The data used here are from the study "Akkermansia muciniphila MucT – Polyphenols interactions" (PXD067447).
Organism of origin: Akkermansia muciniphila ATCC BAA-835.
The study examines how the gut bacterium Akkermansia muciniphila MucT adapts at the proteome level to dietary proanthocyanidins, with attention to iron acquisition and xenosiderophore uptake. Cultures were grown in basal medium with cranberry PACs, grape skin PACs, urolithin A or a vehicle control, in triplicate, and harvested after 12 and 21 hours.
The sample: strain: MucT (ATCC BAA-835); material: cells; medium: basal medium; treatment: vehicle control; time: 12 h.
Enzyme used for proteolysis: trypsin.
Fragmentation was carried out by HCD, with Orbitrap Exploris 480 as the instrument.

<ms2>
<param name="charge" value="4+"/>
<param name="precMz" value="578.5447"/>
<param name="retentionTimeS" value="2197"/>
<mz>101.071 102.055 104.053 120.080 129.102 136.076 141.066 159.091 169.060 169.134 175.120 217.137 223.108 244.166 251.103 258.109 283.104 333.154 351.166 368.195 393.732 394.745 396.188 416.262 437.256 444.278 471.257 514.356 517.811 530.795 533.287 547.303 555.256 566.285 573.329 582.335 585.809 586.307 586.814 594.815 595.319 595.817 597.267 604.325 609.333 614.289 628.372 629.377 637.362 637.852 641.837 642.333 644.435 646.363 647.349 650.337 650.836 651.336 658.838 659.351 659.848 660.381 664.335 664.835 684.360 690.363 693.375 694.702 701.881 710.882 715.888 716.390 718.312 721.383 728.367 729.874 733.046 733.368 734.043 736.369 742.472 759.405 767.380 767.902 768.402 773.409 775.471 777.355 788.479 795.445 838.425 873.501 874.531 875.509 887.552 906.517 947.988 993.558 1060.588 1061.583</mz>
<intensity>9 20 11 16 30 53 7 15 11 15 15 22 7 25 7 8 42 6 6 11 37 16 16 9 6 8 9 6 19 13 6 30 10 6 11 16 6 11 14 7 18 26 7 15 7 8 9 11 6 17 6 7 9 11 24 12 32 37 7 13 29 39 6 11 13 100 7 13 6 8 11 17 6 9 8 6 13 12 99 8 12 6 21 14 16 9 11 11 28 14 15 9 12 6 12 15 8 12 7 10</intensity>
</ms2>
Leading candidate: NDDRLYNEQEFVKIMQLR (confidence 0.99)
PTMs: none
Theoretical neutral mass: 2310.1427 Da
Error: +3.0 ppm
Cleavages seen: 15 of 17
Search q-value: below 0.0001
Protein match: Transcription termination factor Rho (rho, B2UR37)
Position in protein: 423-440
Species: Akkermansia muciniphila
Observed mass: 2310.150 Da
Order not shown by the fragments: D3-R4, Q16-L17
Peak annotations: immonium Y = 136.076, y5 = 660.381, y4 = 547.303, y6 = 788.479, immonium E = 102.055, y8++ = 517.811, y10-NH3++ = 637.852, y9++ = 582.335, immonium F = 120.080, y12++ iso1 = 768.402, y6++ = 394.745, y14+++ = 604.325, y1 = 175.120, y12++ = 767.902, y16+++ = 694.702, y17+++ = 733.046, y7 = 887.552, b6 = 777.355, immonium M = 104.053, y10++ = 646.363, y9-H2O++ = 573.329, y3 = 416.262, immonium Q = 101.071, b5 = 614.289, y7++ = 444.278, y11++ = 710.882, b5-NH3 = 597.267, b4++ = 251.103, y10-H2O++ = 637.362, y11-H2O++ = 701.881, y12-NH3++ = 759.405